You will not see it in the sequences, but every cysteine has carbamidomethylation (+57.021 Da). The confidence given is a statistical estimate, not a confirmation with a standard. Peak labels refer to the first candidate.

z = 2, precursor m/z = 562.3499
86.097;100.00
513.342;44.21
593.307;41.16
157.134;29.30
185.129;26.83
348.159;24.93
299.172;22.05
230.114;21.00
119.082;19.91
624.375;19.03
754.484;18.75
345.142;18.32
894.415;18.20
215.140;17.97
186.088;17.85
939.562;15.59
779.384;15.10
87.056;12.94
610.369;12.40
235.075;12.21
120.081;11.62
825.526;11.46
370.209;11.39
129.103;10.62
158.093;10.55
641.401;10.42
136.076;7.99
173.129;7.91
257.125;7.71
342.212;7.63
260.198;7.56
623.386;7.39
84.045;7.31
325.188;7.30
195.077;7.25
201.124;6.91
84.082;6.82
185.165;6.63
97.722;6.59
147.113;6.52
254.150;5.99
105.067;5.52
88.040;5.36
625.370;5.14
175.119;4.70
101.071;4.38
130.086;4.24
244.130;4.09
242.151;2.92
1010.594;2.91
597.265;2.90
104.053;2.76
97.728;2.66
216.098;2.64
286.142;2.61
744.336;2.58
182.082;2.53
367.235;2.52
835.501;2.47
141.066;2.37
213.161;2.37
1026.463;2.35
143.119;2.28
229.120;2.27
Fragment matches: y1 +K at 147.113; y2 +I at 260.198; y5 +PGV at 513.342; y6 +Q at 641.401; y7 +I at 754.484; y8 +A at 825.526; y9 +N at 939.562; y10 +A at 1010.594; b2 +LA at 185.129; b3 +N at 299.172; b4 +A at 370.209; y1-H2O at 129.103; y1-NH3 at 130.086; y6-NH3 at 624.375; a2 at 157.134; a4 at 342.212; internal AN-CO at 158.093; internal VI-CO at 185.165; internal AN at 186.088; internal VI at 213.161; internal IQ at 242.151; internal PGV at 254.150; internal ANA at 257.125; internal PGVI at 367.235; Q-NH3 immonium at 84.045; K-NH3 immonium at 84.082; L/I immonium at 86.097; N immonium at 87.056; Q immonium at 101.071
Top candidate: LANAIQPGVIK
Est. probability: 99%
Close rivals: none
Mods: none; Calculated monoisotopic mass: 1122.6761 Da; Share of listed intensity explained: 58%; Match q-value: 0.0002; Source protein: Calponin-homology (CH) domain-containing protein (NEMVEDRAFT_v1g244220, A7SC03); Residues the ladder does not order: P7-V9

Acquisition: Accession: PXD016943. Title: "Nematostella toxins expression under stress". The origin of the sample is Nematostella vectensis. The sample: material: whole polyps (3 females pooled); strain: North Carolina population; treatment: control (20 °C, normal conditions). Enzymatic digestion was performed using trypsin. Mass spectrometer: Q Exactive. Fragmentation method: HCD.